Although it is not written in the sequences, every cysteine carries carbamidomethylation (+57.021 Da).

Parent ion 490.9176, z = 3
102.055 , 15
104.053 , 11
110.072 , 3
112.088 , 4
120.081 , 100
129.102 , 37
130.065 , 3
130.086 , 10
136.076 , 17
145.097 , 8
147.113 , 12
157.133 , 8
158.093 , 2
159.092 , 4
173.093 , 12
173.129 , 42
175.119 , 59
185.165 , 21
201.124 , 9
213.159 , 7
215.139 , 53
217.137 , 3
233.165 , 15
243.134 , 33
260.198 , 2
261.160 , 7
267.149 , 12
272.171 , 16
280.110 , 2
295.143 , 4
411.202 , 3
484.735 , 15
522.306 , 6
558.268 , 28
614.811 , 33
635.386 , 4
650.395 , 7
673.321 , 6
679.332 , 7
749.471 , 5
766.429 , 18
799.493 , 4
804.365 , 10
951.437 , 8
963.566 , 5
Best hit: LEIFFMEETRR
Probability: 99%
Modified residues: none; Molecular formula: C66H103N17O19S; Intensity explained: 62%; Bond coverage: 6 of 10; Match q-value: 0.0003
Peak identities: 102.055 imm(E), 104.053 imm(M), 112.088 imm(R-NH3), 120.081 imm(F), 158.093 y1-NH3+, 175.119 y1+, 215.139 a2+, 233.165 internal IF-CO, 243.134 b2+, 261.160 internal IF, 267.149 internal FF-CO, 295.143 internal FF, 411.202 y6++, 484.735 y7++, 558.268 y8++, 614.811 y9++, 673.321 y5-NH3+, 679.332 y10++, 804.365 y6-NH3+, 951.437 y7-NH3+

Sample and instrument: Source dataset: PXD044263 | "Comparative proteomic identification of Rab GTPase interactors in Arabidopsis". Sample from Arabidopsis thaliana. Sample details: strain: Col-0; material: roots; treatment: naphthyl acetic acid; dose: 5 µM; time: 3 days after treatment (17 days growth); medium: 0.3x Murashige and Skoog, 1% sucrose, liquid; extract: anti-GFP co-immunoprecipitation of crosslinked microsomes. Digestion was done with trypsin. Instrument | Q Exactive.